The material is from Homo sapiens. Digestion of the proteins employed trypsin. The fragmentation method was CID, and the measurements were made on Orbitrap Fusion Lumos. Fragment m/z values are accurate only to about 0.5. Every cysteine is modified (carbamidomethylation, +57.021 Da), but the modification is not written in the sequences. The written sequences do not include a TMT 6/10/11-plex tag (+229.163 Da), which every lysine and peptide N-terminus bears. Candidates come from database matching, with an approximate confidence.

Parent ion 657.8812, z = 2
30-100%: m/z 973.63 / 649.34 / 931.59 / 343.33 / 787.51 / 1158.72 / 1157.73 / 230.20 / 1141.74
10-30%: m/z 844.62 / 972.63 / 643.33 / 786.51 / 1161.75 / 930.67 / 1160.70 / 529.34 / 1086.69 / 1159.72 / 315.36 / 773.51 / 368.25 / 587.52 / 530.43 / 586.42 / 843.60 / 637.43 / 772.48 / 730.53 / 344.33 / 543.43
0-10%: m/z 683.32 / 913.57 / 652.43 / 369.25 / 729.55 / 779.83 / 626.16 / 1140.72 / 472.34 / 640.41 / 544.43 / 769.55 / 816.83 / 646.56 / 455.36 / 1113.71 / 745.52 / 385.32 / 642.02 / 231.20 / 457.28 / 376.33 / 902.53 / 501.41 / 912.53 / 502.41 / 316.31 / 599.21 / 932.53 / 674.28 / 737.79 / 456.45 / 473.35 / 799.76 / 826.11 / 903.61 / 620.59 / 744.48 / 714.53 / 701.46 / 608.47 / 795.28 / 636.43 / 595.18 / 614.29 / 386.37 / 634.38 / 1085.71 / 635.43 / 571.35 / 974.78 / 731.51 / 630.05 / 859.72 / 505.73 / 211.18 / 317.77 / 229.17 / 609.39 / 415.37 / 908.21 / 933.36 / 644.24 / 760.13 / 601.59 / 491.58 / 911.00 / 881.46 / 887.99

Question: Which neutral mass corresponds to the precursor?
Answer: 1313.748 Da [(m/z − 1.00728) × 2].

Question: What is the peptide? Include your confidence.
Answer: LWGWASPLR (99%)

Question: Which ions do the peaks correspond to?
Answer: {"p-H2O²⁺": 649.34, "b1": 343.33, "y8": 972.63, "y7": 786.51, "b6": 930.67, "b2": 529.34, "a1": 315.36, "y3-NH3": 368.25, "b3": 586.42, "b5": 843.60, "b4": 772.48, "y5": 543.43, "y6": 729.55, "b8": 1140.72, "y4": 472.34, "y7-NH3": 769.55, "y4-NH3": 455.36, "y3": 385.32, "a6": 902.53, "a2": 501.41, "b6-H2O": 912.53, "a4": 744.48}

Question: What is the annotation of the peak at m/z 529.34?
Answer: Ion: b2. m/z: 529.34. Corresponds to the first 2 residues (LW), charge 1+.

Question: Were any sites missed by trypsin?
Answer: Missed sites: 0.

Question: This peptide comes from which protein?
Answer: Activating signal cointegrator 1 complex subunit 3 (ASCC3, Q8N3C0), residues 1120 to 1128.

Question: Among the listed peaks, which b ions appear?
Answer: b1, b2, b3, b4, b5, b6 and b8.